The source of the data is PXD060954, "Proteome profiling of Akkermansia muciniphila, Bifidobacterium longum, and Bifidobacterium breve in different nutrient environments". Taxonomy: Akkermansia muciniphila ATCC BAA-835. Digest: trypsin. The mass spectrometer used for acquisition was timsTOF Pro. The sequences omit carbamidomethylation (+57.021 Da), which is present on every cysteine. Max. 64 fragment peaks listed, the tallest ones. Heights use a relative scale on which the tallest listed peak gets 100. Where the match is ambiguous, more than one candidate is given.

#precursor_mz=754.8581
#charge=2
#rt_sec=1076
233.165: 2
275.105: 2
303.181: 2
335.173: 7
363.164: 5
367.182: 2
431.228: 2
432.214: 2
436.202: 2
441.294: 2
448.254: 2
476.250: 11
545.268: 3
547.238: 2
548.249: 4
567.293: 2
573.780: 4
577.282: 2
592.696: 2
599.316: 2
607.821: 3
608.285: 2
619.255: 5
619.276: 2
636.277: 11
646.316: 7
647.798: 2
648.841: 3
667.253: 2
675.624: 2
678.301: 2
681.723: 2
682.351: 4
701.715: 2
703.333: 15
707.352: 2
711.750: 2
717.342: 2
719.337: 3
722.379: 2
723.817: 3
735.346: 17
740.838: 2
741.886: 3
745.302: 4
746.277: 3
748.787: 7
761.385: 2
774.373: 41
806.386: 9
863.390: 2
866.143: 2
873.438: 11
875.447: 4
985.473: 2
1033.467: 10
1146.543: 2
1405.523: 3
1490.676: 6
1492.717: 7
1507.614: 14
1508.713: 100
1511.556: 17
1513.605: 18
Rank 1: ASGFLCVAGVDEAGR - 0.99
Calculated mass: 1507.7089 Da
Share of listed intensity explained: 63%
Bonds covered: 10 of 14
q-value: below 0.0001
Observed mass: 1507.702 Da
Order taken from the database: S2-F4, A13-R15
Assigned peaks:
- y3, 303.181
- y4, 432.214
- y5, 547.238
- y6, 646.316
- y7, 703.333
- y8, 774.373
- y9, 873.438
- y10, 1033.467
- y11, 1146.543
- y11²⁺, 573.780
- y14²⁺, 719.337
- b4, 363.164
- b5, 476.250
- b6, 636.277
- b7, 735.346
- b8, 806.386
- b9, 863.390
- b7-H2O, 717.342
- a5, 448.254
- a6, 608.285
- a7, 707.352
- parent, 1508.713